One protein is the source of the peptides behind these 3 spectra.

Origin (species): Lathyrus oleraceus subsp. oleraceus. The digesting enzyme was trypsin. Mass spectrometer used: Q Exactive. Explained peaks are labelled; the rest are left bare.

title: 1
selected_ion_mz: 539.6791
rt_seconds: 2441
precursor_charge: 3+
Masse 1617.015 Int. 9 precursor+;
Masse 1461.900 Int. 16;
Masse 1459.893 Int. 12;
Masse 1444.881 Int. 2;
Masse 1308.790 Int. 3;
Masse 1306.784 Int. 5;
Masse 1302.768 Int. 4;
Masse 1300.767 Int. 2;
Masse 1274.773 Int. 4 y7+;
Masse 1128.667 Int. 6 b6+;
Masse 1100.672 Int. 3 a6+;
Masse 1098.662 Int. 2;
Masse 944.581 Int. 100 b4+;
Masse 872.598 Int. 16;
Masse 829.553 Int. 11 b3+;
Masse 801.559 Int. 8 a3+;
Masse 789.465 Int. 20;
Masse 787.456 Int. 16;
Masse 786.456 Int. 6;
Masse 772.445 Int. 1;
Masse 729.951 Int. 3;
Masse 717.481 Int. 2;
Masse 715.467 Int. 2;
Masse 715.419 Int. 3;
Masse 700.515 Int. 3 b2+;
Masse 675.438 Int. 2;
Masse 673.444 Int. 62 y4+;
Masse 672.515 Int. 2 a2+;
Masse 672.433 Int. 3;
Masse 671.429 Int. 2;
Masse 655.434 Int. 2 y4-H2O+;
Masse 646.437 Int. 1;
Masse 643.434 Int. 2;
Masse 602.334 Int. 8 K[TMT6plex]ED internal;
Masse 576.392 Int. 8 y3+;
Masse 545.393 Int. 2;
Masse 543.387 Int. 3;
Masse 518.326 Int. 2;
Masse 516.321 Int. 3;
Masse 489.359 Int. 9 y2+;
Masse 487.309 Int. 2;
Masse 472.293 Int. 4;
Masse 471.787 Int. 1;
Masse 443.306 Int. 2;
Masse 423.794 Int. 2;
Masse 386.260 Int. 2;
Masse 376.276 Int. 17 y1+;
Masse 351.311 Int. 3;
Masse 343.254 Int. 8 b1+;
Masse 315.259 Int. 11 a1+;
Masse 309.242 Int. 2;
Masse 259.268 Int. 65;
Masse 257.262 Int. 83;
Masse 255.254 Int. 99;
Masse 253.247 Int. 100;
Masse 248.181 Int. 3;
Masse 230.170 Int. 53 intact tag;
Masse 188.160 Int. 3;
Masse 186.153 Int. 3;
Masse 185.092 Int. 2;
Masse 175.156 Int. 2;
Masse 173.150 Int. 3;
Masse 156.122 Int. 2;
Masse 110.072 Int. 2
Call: [TMT6plex]-IK[TMT6plex]EDPSLK[TMT6plex] [near certain]

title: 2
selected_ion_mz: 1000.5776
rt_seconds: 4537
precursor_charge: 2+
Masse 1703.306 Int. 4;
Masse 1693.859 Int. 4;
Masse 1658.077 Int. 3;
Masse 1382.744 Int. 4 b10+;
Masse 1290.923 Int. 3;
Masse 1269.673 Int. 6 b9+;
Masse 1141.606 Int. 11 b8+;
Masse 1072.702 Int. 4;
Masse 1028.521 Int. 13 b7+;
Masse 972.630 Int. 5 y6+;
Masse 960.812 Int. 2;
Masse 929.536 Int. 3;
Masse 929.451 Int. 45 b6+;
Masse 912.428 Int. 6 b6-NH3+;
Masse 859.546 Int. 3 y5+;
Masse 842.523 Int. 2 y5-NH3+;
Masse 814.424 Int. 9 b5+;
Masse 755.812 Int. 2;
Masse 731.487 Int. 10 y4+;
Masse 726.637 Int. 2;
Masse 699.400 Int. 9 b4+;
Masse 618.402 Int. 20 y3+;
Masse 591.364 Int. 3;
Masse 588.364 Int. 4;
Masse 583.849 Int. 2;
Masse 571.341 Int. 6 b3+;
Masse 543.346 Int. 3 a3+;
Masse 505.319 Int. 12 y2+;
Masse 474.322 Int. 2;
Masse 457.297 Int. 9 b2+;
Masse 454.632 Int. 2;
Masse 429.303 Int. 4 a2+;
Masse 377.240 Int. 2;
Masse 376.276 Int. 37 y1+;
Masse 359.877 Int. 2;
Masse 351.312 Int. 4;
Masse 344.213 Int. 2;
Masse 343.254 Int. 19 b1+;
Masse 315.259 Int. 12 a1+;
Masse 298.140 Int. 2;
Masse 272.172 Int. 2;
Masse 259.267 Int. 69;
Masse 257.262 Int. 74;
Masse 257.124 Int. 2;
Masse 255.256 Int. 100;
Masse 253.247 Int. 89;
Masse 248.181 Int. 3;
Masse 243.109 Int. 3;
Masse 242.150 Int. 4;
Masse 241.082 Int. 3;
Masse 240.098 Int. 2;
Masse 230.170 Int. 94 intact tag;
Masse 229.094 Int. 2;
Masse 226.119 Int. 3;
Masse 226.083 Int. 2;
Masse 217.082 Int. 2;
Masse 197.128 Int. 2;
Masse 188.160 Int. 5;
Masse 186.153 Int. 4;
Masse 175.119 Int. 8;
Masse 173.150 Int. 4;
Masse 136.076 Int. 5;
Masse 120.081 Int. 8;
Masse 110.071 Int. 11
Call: [TMT6plex]-LNNQDDVLQLLEK[TMT6plex] [near certain]

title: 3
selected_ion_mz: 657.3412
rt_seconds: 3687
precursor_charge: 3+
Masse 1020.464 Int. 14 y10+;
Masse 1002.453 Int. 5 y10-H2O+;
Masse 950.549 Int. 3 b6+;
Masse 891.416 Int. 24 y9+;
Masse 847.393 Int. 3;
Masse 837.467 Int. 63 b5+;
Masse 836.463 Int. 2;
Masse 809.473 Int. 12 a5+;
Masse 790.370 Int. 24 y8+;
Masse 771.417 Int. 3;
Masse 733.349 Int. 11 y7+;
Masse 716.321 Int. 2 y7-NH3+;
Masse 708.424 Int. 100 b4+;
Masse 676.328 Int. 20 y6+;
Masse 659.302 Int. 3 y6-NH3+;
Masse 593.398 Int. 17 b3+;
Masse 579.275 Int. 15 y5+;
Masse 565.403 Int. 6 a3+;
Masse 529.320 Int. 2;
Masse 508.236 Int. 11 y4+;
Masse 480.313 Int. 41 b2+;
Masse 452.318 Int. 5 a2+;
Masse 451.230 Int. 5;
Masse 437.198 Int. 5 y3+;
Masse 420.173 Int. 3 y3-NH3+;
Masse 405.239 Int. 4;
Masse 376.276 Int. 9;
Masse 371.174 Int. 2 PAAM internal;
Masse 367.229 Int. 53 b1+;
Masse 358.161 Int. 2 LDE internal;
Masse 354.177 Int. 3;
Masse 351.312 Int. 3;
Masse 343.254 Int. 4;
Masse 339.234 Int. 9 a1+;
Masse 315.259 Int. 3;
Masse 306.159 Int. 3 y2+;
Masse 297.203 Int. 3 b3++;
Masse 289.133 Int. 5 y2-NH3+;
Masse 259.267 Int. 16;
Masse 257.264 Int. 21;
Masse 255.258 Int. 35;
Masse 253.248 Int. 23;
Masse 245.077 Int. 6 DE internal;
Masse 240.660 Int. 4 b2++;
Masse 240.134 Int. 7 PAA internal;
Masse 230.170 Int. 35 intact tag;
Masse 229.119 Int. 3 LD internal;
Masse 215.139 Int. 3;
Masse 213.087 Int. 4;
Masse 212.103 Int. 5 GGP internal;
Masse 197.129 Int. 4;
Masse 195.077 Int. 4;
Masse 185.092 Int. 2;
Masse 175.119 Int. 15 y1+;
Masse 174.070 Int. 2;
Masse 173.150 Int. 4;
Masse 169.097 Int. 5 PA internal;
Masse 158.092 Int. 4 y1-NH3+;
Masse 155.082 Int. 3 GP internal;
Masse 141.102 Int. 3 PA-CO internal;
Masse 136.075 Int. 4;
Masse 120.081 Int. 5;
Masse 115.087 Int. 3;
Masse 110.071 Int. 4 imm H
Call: [TMT6plex]-HILDEIETGGPAAMMR [near certain]

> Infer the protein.
STI1/HOP DP domain-containing protein (KIW84_056463, A0A9D4X3A9, Pisum sativum).

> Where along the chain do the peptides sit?
IKEDPSLK (157-164), HILDEIETGGPAAMMR (165-180), LNNQDDVLQLLEK (331-343).

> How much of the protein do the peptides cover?
In residues: 37 of 347, or 11%.